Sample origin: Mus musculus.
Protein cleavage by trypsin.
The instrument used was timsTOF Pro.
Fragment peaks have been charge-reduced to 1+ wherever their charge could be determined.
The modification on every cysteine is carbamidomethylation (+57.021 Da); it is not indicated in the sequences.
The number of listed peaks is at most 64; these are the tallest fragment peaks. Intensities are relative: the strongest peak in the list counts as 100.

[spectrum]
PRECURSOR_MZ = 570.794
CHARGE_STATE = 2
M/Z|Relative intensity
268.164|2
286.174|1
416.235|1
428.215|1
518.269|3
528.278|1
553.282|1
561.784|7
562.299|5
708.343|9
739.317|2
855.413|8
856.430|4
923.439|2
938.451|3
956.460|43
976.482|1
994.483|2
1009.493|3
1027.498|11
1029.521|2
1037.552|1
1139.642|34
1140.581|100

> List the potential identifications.
LATFW[+3.9949]HYAK (highly likely)

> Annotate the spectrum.
- 1140.581: precursor
- 956.460: y7
- 1027.498: y8
- 708.343: y5
- 855.413: y6
- 561.784: precursor-H2O^2
- 1009.493: y8-H2O
- 518.269: y4
- 938.451: y7-H2O
- 923.439: b7
- 268.164: b3-H2O
- 994.483: b8
- 286.174: b3
- 428.215: y6^2

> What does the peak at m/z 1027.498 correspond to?
The peak at m/z 1027.498 is the ion y8, which here means the last 8 residues (ATFWHYAK), charge 1+.

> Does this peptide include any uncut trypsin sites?
Zero.

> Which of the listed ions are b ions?
b3, b7 and b8.

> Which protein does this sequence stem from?
ATP synthase F(0) complex subunit g, mitochondrial (Atp5mg, Q9CPQ8), residues 27 to 35.